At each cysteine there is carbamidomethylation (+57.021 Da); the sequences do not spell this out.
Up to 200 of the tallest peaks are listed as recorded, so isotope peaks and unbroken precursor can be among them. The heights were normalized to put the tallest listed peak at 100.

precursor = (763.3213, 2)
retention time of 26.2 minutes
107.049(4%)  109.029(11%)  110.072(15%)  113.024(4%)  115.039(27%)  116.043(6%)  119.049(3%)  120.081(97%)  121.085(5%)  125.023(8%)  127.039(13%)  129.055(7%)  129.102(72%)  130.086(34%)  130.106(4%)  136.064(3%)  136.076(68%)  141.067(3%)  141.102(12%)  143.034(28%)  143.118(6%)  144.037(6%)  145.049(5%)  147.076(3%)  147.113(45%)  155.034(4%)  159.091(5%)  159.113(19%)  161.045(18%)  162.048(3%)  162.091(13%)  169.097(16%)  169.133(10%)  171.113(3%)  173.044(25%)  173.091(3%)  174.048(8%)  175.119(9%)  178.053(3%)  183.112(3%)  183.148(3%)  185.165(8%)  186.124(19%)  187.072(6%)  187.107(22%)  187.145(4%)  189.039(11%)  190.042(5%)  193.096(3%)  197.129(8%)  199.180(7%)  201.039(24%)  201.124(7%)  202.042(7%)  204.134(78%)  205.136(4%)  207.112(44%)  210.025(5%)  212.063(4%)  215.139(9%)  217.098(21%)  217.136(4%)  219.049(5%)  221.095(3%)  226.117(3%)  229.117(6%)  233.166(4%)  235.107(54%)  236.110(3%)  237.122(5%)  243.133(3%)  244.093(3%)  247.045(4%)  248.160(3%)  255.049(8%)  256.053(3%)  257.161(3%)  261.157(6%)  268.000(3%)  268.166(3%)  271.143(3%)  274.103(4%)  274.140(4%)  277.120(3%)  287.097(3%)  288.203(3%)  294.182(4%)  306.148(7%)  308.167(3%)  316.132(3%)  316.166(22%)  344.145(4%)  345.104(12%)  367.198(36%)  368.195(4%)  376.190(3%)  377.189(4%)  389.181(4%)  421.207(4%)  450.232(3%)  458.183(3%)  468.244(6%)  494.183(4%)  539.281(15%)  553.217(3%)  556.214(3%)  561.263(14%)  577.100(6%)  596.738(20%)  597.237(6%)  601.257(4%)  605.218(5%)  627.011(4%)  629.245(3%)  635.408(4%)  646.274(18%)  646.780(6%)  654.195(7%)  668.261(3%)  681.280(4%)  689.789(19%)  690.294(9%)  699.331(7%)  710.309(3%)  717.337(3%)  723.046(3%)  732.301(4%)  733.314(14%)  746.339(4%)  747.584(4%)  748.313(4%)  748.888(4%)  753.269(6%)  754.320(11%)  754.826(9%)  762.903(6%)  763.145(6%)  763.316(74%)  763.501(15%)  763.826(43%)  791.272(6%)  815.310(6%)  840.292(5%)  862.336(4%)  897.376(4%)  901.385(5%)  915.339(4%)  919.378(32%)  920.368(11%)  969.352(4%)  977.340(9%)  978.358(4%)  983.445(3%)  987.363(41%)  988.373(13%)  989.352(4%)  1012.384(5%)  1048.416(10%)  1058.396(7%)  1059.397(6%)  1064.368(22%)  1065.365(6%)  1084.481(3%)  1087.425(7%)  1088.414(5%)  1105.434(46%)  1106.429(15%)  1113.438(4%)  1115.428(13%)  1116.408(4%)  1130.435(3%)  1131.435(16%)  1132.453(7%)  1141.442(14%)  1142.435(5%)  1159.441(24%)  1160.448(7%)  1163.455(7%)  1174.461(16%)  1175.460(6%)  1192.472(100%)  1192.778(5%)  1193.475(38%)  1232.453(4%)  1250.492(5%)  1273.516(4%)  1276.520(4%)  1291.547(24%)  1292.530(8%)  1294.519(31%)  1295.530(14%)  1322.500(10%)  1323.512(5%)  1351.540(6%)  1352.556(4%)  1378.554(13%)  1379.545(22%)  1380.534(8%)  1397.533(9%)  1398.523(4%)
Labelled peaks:
y1 +K 147.113
y2 +G 204.134
y3 +Y 367.198
y4 +T 468.244
y5 +A 539.281
y7 +GD[+21.9819] 733.314
y9 +GE 919.378
y10 +E 1048.416
y11 +G 1105.434
y11++ 553.217
y12 +S 1192.472
y12++ 596.738
y13 +V 1291.547
y13++ 646.274
y14++ +S 689.789
b2 +FS 235.107
b4 +VS 421.207
b10 987.363
b11 +A 1058.396
b12 +T 1159.441
b13 +Y 1322.500
b14 +G 1379.545
y1-H2O 129.102
y1-NH3 130.086
y2-H2O 186.124
y2-NH3 187.107
y4-H2O 450.232
y11-H2O 1087.425
y11-NH3 1088.414
y12-H2O 1174.461
y13-H2O 1273.516
y14-NH3++ 681.280
b2-H2O 217.098
b3-H2O 316.166
b10-H2O 969.352
b12-H2O 1141.442
a2 207.112
a13 1294.519
a14 1351.540
p-H2O++ 754.320
AT internal 173.091
GE internal 187.072
GEG internal 244.093
SGE internal 274.103
SVS internal 274.140
F immonium 120.081
Y immonium 136.076
F immonium 13C 121.085
y1-H2O 13C 130.106
y2 13C 205.136
b2 13C 236.110
y12++ 13C 597.237
y13++ 13C 646.780
y14++ 13C 690.294
p-H2O++ 13C 754.826
b10 13C 988.373
b11 13C 1059.397
y11 13C 1106.429
b12 13C 1160.448
y12-H2O 13C 1175.460
y12 13C 1193.475
a13 13C 1295.530
b13 13C 1323.512
Possible identities:
  FSVSGEGEGDATYGK with a sodium ion in place of a proton (+21.982 Da) (unlocalised)	very likely
From protein: Green fluorescent protein (GFP, P42212) | Taxon: Aequorea victoria | Precursor neutral mass: 1524.628 Da

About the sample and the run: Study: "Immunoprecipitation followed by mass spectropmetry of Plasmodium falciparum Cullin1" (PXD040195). Organism of origin: Plasmodium falciparum 3D7. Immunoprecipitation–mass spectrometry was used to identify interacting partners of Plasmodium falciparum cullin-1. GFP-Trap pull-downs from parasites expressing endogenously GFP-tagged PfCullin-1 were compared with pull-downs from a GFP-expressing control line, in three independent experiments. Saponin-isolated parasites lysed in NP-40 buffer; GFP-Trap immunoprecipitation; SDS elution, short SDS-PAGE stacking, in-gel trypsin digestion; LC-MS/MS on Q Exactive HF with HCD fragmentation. Conditions of this sample: material: parasite lysate (asexual erythrocytic stages); genotype: GFP-expressing control; treatment: GFP-Trap immunoprecipitation; time: asynchronous culture; medium: RPMI 1640-albumax with human erythrocytes; extract: GFP-Trap eluate, in-gel tryptic digest. Digested with trypsin. Recorded with HCD fragmentation (instrument: Q Exactive HF).